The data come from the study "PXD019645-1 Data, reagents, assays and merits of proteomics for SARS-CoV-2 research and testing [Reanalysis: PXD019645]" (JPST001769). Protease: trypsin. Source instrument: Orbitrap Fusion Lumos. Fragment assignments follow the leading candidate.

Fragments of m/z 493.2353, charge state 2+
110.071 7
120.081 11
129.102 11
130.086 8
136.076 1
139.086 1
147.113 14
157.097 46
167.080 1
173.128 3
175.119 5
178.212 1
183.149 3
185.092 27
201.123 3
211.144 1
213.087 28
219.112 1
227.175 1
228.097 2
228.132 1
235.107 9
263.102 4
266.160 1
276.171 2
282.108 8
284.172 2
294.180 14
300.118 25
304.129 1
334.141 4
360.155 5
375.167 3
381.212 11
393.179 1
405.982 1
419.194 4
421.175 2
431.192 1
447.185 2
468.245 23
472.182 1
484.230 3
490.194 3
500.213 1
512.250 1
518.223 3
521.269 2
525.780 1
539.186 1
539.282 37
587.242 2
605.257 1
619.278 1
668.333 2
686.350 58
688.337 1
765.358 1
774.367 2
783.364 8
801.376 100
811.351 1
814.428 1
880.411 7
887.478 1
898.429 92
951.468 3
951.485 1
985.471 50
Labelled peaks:
147.113,y1 +K
294.180,y2 +F
381.212,y3 +S
468.245,y4 +S
539.282,y5 +A
686.350,y6 +F
801.376,y7 +D
898.429,y8 +P
185.092,b2 +SP
300.118,b3 +D
447.185,b4 +F
518.223,b5 +A
605.257,b6 +S
129.102,y1-H2O
130.086,y1-NH3
276.171,y2-H2O
521.269,y5-H2O
668.333,y6-H2O
783.364,y7-H2O
880.411,y8-H2O
167.080,b2-H2O
282.108,b3-H2O
500.213,b5-H2O
587.242,b6-H2O
157.097,a2
419.194,a4
484.230,prec-H2O++
213.087,internal PD
219.112,internal FA
235.107,internal SF
263.102,internal DF
334.141,internal DFA
360.155,internal PDF
393.179,internal FASS
431.192,internal PDFA
120.081,Imm-F
Possible identities:
#1 SPDFASSFK, 99%
Modifications: none
Precursor error: +0.8 ppm
Matched intensity: 84%
Bond coverage: 8 of 8
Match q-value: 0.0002